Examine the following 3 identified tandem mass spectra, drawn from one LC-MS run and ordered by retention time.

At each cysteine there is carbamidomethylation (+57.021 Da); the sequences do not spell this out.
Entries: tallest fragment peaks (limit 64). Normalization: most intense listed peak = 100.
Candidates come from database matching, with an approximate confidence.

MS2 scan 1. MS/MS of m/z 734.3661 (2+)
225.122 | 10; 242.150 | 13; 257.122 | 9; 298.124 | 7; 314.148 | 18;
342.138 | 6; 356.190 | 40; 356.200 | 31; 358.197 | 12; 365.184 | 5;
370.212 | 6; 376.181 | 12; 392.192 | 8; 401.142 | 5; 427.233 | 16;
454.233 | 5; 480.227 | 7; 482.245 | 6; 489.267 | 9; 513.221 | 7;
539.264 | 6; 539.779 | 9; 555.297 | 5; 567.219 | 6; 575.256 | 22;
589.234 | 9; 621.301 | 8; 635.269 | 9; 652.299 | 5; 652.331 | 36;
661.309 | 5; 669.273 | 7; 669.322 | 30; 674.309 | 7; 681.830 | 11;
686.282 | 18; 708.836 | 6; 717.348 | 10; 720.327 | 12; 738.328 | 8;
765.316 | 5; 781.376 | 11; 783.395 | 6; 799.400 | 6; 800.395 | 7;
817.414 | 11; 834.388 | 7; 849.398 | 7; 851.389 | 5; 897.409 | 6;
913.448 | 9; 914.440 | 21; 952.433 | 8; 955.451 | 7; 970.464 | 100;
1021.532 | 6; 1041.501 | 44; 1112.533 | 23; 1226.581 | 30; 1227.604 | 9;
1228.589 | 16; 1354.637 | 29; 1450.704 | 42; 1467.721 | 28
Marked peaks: y3 at 376.181; y4 at 489.267; y5 at 652.331; y6 at 799.400; y7 at 913.448; y8 at 970.464; y9 at 1041.501; y10 at 1112.533; y11 at 1226.581; y12 at 1354.637; b2 at 242.150; b3 at 356.190; b4 at 427.233; b2-NH3 at 225.122; b7-NH3 at 652.299; p at 1467.721; int(QNA) at 314.148
Interpretation: LQNAAGNFYINDK - confident, 99%

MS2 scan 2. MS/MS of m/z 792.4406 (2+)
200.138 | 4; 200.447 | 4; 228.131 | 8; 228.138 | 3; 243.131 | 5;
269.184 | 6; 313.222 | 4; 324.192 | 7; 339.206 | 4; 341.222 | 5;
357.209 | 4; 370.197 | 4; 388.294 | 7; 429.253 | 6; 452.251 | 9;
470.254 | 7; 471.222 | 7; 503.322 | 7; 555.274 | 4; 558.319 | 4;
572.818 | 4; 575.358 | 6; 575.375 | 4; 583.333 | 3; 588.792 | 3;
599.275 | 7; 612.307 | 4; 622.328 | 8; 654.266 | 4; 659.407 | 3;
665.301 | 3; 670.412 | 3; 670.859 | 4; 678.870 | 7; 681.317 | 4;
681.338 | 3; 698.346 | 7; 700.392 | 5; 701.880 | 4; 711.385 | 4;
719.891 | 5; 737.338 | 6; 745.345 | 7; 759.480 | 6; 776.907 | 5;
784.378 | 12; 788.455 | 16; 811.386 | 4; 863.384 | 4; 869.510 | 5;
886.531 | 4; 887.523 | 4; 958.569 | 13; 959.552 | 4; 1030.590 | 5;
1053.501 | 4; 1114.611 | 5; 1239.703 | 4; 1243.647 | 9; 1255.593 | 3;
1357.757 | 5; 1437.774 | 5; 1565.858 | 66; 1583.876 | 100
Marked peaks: y3 at 388.294; y4 at 503.322; y8 at 886.531; y10 at 1114.611; y11 at 1243.647; y11²⁺ at 622.328; y12²⁺ at 678.870; b2 at 228.138; b3 at 341.222; b4 at 470.254; b6 at 698.346; b13 at 1437.774; y6-NH3 at 670.412; y8-NH3 at 869.510; y13-NH3²⁺ at 719.891; b3-NH3 at 324.192; b4-H2O at 452.251; b6-NH3 at 681.317; a2 at 200.138; a3 at 313.222; p at 1583.876; int(IENN) at 471.222
Interpretation: QVIENNQALADKLK - confident, 99%
Organism: Flavobacterium johnsoniae | Termini: one end was not made by the enzyme

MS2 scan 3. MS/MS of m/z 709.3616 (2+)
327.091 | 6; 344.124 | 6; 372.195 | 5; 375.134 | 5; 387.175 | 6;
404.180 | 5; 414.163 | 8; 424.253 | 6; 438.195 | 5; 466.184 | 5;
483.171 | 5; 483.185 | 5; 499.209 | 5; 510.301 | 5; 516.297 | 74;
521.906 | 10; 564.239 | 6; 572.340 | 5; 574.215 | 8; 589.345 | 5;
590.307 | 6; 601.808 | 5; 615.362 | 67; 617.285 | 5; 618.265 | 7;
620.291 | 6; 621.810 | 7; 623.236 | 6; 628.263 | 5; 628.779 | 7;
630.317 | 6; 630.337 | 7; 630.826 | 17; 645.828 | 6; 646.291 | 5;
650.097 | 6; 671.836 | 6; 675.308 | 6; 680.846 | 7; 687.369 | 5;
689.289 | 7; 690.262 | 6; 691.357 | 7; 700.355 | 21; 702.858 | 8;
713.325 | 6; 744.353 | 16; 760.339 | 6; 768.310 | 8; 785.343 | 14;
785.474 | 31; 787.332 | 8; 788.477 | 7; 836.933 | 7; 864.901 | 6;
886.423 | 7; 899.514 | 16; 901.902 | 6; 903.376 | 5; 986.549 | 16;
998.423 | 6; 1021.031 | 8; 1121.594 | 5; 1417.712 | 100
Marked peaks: y4 at 516.297; y5 at 615.362; y7 at 785.474; y8 at 899.514; y9 at 986.549; y12²⁺ at 630.317; y13²⁺ at 680.846; b8 at 690.262; y12-NH3²⁺ at 621.810; y13-H2O²⁺ at 671.836; b5-H2O at 414.163; b9-H2O at 785.343; p-H2O²⁺ at 700.355; p at 1417.712
Interpretation: GTN(deam)GTSNGIVPMLR - probable, 95%

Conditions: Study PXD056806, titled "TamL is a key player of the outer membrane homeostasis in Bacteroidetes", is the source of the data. Sample species: Flavobacterium johnsoniae. The sample: medium: CYE medium. Digestion was done with trypsin. Data were collected on timsTOF Pro.